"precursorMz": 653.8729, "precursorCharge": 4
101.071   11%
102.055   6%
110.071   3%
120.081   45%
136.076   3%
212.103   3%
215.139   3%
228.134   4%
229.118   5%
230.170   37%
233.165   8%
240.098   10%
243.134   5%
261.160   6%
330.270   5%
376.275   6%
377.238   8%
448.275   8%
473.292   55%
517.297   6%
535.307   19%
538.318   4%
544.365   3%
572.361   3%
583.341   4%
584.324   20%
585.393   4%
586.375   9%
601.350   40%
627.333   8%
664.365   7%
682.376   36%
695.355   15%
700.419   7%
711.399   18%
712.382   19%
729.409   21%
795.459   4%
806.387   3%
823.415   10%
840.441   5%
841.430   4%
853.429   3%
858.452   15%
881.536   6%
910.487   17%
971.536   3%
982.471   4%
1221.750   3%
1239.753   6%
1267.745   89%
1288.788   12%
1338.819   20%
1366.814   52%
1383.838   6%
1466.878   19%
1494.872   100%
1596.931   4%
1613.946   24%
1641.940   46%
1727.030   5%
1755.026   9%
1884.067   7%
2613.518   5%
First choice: [TMT6plex]-FASFIDK[TMT6plex]VQFLEQQN[Ammonia-loss]K[TMT6plex]
Certainty: 0.75
Observed mass: 2611.462 Da
Fragment ions:
b9: 1494.872
b7: 1267.745
y2: 473.292
b8: 1366.814
b10: 1641.940
imm(F): 120.081
y3: 601.350
whole tag: 230.170
b4: 682.376
a10: 1613.946
y4: 729.409
y3-NH3: 584.324
a8: 1338.819
b3: 535.307
a9: 1466.878
y4-NH3: 712.382
y4-H2O: 711.399
b6: 910.487
y5: 858.452
imm(Q): 101.071
int IDK[TMT6plex]: 586.375
b11: 1755.026
int FI-CO: 233.165
b2: 448.275
b1: 377.238
b12: 1884.067
int DK[TMT6plex]VQ: 700.419
b4-H2O: 664.365
imm(E): 102.055
y1: 376.275
a7: 1239.753
int FI: 261.160
b3-H2O: 517.297
y5-H2O: 840.441
a11: 1727.030
int LE: 243.134
int ID: 229.118
y5-NH3: 841.430
int K[TMT6plex]VQ: 585.393
int VQ: 228.134
b5: 795.459
y3-H2O: 583.341
int DK[TMT6plex]V: 572.361
y6: 971.536
int LE-CO: 215.139

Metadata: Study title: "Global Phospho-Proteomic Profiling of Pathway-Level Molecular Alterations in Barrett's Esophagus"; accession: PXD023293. The sample was taken from Homo sapiens. Recorded for this sample: material: esophageal biopsy; multiplexed: Barrett's esophagus, paired adjacent normal and non-Barrett's control biopsies. The digest was prepared with trypsin. MS instrument: Q Exactive HF-X. The software merged each recognised isotope cluster into one peak at charge 1.